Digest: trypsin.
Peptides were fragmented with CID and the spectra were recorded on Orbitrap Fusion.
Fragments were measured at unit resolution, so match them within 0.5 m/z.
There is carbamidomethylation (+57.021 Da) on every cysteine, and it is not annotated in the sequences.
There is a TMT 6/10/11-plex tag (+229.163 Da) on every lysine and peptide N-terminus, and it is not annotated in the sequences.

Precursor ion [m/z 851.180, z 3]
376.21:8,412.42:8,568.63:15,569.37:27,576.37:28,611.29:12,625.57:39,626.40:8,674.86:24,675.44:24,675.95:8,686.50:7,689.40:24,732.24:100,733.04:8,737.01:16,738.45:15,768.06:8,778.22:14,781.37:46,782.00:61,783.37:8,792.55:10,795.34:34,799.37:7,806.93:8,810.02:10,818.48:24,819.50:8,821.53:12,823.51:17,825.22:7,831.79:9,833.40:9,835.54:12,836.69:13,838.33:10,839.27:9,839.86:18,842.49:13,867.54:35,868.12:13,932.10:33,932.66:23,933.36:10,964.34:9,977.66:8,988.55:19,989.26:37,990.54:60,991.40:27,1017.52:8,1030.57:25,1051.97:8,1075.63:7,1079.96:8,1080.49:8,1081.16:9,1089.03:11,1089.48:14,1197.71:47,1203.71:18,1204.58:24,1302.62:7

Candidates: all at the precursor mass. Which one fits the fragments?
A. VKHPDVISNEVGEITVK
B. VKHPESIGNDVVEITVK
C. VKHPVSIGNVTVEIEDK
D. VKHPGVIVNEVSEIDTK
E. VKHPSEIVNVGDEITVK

Answer: E
Matches (b and y ions) = 13 for A, 16 for B, 7 for C, 8 for D and 22 for E.

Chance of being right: 99%
Fragment annotation: 376.21 is y1, 412.42 is b3^2, 576.37 is y3, 625.57 is b7^2, 674.86 is b8^2, 686.50 is b2, 689.40 is y4, 732.24 is b9^2, 781.37 is b10^2, 810.02 is b11^2, 818.48 is y5, 819.50 is y5 iso1, 823.51 is b3, 867.54 is b12^2, 932.10 is b13^2, 933.36 is y15^2 or y6, 988.55 is b14^2, 990.54 is y7, 991.40 is y7 iso1, 1089.48 is y8, 1203.71 is y9, 1302.62 is y10